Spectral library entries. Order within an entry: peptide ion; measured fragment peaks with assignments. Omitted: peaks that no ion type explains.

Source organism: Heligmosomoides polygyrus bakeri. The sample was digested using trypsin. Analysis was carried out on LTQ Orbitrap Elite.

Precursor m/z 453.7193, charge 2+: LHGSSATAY
[725.358,19] b8
[707.348,18] b8-H2O
[697.363,7] a8
[654.321,23] b7
[636.310,44] b7-H2O
[626.326,5] a7
[553.274,17] b6
[535.263,6] b6-H2O
[525.281,4] a6
[482.235,6] b5
[464.226,3] b5-H2O
[395.204,4] b4
[354.177,4] b8-H2O++
[327.664,2] b7++
[318.658,11] b7-H2O++
[308.172,5] b3
[253.118,26] y2
[182.081,100] y1
[136.075,37] imm. Y
[110.071,5] imm. H
Match probability: 99%

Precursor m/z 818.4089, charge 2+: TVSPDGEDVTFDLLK
[1435.695,31] y13
[1348.661,39] y12
[1251.614,19] y11
[1136.582,22] y10
[950.521,20] y8
[835.491,11] y7
[736.422,19] y6
[718.349,90] y13++
[709.348,14] y13-H2O++
[674.835,100] y12++
[665.828,8] y12-H2O++
[635.381,8] y5
[288.157,22] b3
[201.120,46] b2
[147.112,15] y1
[120.080,8] imm. F
Match probability: 99%

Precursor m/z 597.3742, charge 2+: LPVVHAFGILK
[1080.660,7] y10
[1047.640,4] b10
[983.606,17] y9
[934.554,13] b9
[906.561,2] a9
[884.538,21] y8
[821.470,11] b8
[785.469,29] y7
[764.448,2] b7
[648.410,14] y6
[617.375,3] b6
[588.366,6] prec-H2O++
[577.373,7] y5
[546.342,4] b5
[540.833,100] y10++
[518.345,2] a5
[504.295,2] int(PVVHA)
[492.308,7] y9++
[467.781,1] b9++
[442.772,13] y8++
[433.257,3] int(PVVH)
[411.239,4] b8++
[409.281,6] b4
[393.238,9] y7++
[381.287,5] a4
[310.213,16] b3
[296.197,9] int(PVV)
[292.201,2] b3-H2O
[260.197,13] y2
[242.185,2] y2-H2O
[237.136,2] int(VH)
[211.144,23] b2
[197.129,13] int(PV)
[183.149,13] a2
[169.132,9] int(PV-CO)
[147.112,17] y1
[120.080,7] imm. F
[110.071,4] imm. H
Match probability: 99%

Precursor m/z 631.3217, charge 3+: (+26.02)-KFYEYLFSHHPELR
[1241.600,7] b9
[1223.584,4] b9-H2O
[1213.602,3] a9
[1135.596,3] y9
[1104.540,7] b8
[1086.524,5] b8-H2O
[1022.518,9] y8
[1017.511,4] b7
[1000.483,2] b7-NH3
[875.449,13] y7
[869.426,25] y13++
[859.417,2] b13++
[853.407,5] b6-NH3
[802.880,6] b12++
[795.890,33] y12++
[794.369,4] b12-NH3++
[788.417,10] y6
[757.357,9] b5
[740.332,4] b5-NH3
[729.363,2] a5
[714.360,10] y11++
[705.353,2] y11-H2O++
[689.834,9] b10++
[681.321,5] b10-NH3++
[651.358,33] y5
[649.837,11] y10++
[625.646,100] prec-NH3+++
[621.303,6] b9++
[612.293,6] b9-H2O++
[594.293,6] b4
[577.267,2] b4-NH3
[568.304,7] y9++
[514.299,78] y4
[511.763,7] y8++
[497.274,2] y4-NH3
[456.178,4] int(YEY)
[440.183,2] int(FYE)
[438.228,7] y7++
[417.246,2] y3
[394.712,12] y6++
[326.182,22] y5++
[317.178,1] y5-H2O++
[311.140,2] int(FY)
[302.187,6] b2
[293.113,5] int(YE)
[288.202,25] y2
[285.159,2] b2-NH3
[265.118,2] int(YE-CO)
[225.099,2] int(SH)
[197.104,2] int(SH-CO)
[175.118,9] y1
[155.117,20] b1
[136.075,7] imm. Y
[127.122,12] a1
[120.080,14] imm. F
[110.074,48] imm. H
Match probability: 90%